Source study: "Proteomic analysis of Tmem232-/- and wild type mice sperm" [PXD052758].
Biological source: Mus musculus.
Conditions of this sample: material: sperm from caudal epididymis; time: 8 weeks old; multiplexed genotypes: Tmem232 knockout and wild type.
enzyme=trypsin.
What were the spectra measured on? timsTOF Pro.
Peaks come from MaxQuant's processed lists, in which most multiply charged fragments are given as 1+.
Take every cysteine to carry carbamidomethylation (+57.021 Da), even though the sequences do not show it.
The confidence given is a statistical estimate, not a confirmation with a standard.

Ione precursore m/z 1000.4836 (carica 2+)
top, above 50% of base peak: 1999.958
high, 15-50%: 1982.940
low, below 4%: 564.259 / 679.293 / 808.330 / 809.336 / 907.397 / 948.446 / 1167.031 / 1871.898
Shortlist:
1. QIQESEHIKVEN[Deamidated]GESGSK [fairly high]
Modifications: deamidation on N12 | Chemical formula: C82H134N24O34 | Calculated monoisotopic mass: 1998.9494 Da | Matched intensity: 78% | Backbone bonds with an ion: 5 of 17 | Protein: Myosin light chain kinase, smooth muscle (Mylk, Q6PDN3) | Taxon: Mus musculus | Neutral mass: 1998.953 Da | Residues the ladder does not order: I2-K9, G13-K18
Explained peaks:
parent 1999.958
y9 907.397
y6 564.259
y7 679.293
y8 808.330
b8-NH3 948.446
y17 1871.898